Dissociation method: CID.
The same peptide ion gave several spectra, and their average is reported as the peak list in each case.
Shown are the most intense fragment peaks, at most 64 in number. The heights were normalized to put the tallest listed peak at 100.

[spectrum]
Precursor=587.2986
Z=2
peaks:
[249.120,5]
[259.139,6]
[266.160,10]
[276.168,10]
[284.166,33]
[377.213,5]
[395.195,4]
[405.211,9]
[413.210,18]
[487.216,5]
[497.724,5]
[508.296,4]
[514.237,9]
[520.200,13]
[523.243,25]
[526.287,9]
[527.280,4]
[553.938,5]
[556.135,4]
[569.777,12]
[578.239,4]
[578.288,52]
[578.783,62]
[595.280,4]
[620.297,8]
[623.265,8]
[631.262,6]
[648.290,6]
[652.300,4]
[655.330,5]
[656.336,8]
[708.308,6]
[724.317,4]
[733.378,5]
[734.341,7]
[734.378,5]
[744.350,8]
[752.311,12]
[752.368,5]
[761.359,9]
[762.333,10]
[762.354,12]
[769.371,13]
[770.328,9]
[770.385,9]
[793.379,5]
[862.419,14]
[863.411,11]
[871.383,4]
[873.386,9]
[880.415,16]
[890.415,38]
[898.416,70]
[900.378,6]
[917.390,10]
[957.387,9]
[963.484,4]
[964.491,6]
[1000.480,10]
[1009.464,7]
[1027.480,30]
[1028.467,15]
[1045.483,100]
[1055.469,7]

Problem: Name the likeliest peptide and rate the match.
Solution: KFENEIEHK (confidence 99%)

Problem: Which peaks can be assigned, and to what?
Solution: 259.139 [b2-NH3], 266.160 [y2-H2O], 276.168 [b2], 284.166 [y2], 377.213 [a3], 395.195 [y3-H2O], 405.211 [b3], 413.210 [y3], 514.237 [b8 2+], 520.200 [FENE internal], 523.243 [y8 2+], 526.287 [y4], 578.288 [parent-H2O 2+], 578.783 [parent-NH3 2+], 620.297 [a5], 631.262 [b5-NH3], 648.290 [b5], 655.330 [y5], 733.378 [a6], 744.350 [b6-NH3], 761.359 [b6], 769.371 [y6], 770.385 [y6 13C], 862.419 [a7], 863.411 [a7 13C], 873.386 [b7-NH3], 880.415 [y7-H2O], 890.415 [b7], 898.416 [y7], 1009.464 [b8-H2O], 1027.480 [b8], 1028.467 [y8-NH3], 1045.483 [y8]

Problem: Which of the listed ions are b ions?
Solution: b2, b3, b5, b6, b7 and b8.

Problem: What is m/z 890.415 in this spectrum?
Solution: It is b7 at m/z 890.415: the first 7 residues (KFENEIE), charge 1+.

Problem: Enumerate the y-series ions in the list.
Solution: y2, y3, y4, y5, y6, y7 and y8.

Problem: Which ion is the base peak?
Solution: m/z 1045.483 is due to y8, that is, the last 8 residues (FENEIEHK), charge 1+.